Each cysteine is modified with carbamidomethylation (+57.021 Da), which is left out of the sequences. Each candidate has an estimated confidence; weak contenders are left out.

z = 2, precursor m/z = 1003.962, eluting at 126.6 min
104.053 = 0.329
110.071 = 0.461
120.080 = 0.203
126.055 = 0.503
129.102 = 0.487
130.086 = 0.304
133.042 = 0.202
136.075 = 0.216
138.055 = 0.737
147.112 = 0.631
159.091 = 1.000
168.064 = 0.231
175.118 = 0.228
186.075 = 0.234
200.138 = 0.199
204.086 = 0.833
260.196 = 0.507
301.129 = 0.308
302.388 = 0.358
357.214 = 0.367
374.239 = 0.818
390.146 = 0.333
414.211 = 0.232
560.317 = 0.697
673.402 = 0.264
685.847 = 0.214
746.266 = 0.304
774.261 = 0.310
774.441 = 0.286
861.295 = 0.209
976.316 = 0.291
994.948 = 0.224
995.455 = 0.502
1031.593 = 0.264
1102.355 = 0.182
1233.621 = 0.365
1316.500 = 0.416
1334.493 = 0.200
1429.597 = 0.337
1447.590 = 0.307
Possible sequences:
1. [Gln->pyro-Glu]-QFMCSHSDGSLTLWNLK | 0.99
Mods: cyclisation to pyroglutamate on the N-terminus
Chemical formula: C88H131N23O27S2
Calculated mass: 2005.9026 Da
Matched intensity: 77%
Observed mass: 2005.909 Da
Residues the ladder does not order: Q1-M3, C4-S5, G9-L11
Peak labels: 104.05 -> imm. M; 110.07 -> imm. H; 120.08 -> imm. F; 129.10 -> y1-H2O; 130.09 -> y1-NH3; 133.04 -> imm. C(cam); 147.11 -> y1; 159.09 -> imm. W; 260.20 -> y2; 301.13 -> int WN; 357.21 -> y3-NH3; 374.24 -> y3; 390.15 -> b3; 414.21 -> int LWN; 560.32 -> y4; 673.40 -> y5; 685.85 -> y12(2+); 746.27 -> a6; 774.26 -> b6; 774.44 -> y6; 861.30 -> b7; 976.32 -> b8; 994.95 -> prec-H2O(2+); 995.46 -> prec-NH3(2+); 1031.59 -> y9; 1102.36 -> b10-H2O; 1233.62 -> y11; 1316.50 -> b12-H2O; 1334.49 -> b12; 1429.60 -> b13-H2O; 1447.59 -> b13

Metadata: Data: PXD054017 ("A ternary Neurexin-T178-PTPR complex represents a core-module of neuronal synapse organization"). Organisms in this study: Mus musculus and Rattus norvegicus. Sample conditions: material: brain membrane fraction; treatment: none (input membranes); method: Q Exactive HF-X, HCD top25. The peptides come from proteins digested with trypsin. The experiment used HCD for fragmentation.